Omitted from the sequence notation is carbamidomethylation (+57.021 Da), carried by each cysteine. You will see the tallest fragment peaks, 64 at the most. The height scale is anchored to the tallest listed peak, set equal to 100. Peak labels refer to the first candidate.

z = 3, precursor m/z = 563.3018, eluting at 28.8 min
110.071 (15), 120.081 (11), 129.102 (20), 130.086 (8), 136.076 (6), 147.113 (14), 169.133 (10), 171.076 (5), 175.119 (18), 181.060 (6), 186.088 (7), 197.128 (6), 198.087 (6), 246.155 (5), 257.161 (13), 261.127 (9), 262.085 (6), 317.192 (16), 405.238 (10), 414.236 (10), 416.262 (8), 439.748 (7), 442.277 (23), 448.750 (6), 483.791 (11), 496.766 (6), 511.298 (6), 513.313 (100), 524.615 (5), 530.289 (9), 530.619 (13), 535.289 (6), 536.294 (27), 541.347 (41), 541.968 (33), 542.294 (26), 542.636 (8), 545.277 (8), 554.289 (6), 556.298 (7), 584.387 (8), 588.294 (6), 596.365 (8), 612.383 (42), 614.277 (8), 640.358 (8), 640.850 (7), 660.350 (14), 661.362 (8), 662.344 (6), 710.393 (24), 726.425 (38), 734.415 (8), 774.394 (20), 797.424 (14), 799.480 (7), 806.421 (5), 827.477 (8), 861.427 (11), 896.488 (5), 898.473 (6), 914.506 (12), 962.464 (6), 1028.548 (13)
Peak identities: y_1 (175.119), y_2 (246.155), y_3 (317.192), y_4 (416.262), y_5 (513.313), y_5²⁺ (257.161), y_6 (660.350), y_7 (774.394), y_8 (861.427), y_9 (962.464), b_4 (442.277), b_5 (541.347), b_6 (612.383), b_7 (726.425), b_8 (827.477), b_8²⁺ (414.236), b_9 (914.506), b_10 (1028.548), b_11²⁺ (588.294), y_7-CH4SO (710.393), y_8-CH4SO (797.424), y_9-CH4SO (898.473), b_8-H2O²⁺ (405.238), b_9-H2O (896.488), b_9-H2O²⁺ (448.750), a_6 (584.387), a_8 (799.480), p-CH4SO³⁺ (541.968), internal PV-CO (169.133), internal AN (186.088), internal PV (197.128), internal NM(ox) (262.085)
Peptide call: RTALVANTSNM(ox)PVAAR - confident, 99%
Mods: oxidation on M11
Error: +0.0 ppm
Share of listed intensity explained: 65%
Bond coverage: 12 of 15
Measured neutral mass: 1686.884 Da
Order not fixed by the main ion series: R1-L4

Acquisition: Species listed for the study: Homo sapiens and Mus musculus. Sample details: strain: C57BL/6; material: cerebellum; genotype: Sacs knockout; extract: whole tissue lysate (8 M urea); method: Orbitrap Exploris 480. Protein cleavage by trypsin. Peptides were fragmented with HCD.